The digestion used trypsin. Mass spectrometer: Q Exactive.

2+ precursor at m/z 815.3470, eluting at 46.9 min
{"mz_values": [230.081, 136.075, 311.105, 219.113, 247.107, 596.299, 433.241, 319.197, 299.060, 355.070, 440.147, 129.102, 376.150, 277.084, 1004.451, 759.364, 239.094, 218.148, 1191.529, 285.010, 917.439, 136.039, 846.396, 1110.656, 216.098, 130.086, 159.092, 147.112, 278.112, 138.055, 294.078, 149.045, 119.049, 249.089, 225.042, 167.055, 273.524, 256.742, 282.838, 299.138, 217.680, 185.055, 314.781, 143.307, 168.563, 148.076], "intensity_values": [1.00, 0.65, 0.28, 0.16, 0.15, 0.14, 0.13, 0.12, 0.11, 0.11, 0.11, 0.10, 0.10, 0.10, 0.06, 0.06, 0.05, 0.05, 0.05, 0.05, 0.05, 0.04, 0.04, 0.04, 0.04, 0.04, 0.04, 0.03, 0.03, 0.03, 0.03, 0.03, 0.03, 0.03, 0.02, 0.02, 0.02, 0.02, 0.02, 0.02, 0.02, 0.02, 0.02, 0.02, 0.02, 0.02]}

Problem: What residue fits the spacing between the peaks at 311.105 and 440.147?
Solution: Subtraction gives 129.042, which matches the residue mass of glutamate (E) (129.043).

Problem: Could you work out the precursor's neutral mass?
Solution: Subtract 1.00728 from the m/z and multiply the result by 2: 1628.679 Da.

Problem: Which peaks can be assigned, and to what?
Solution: 147.112 is y1 +K | 218.148 is y2 +A | 319.197 is y3 +T | 433.241 is y4 +N | 596.299 is y5 +Y | 759.364 is y6 +Y | 846.396 is y7 +S | 917.439 is y8 +A | 311.105 is b2 +YM[+15.9949] | 440.147 is b3 +E | 129.102 is y1-H2O | 130.086 is y1-NH3 | 247.107 is b2-CH4SO | 376.150 is b3-CH4SO | 216.098 is int. NT | 249.089 is int. M[+15.9949]E-CO | 277.084 is int. M[+15.9949]E | 278.112 is int. YN | 136.075 is imm Y | 159.092 is imm W

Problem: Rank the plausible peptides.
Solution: YM[+15.9949]EWSASYYNTAK
ID confidence: very high

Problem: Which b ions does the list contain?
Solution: b2 and b3.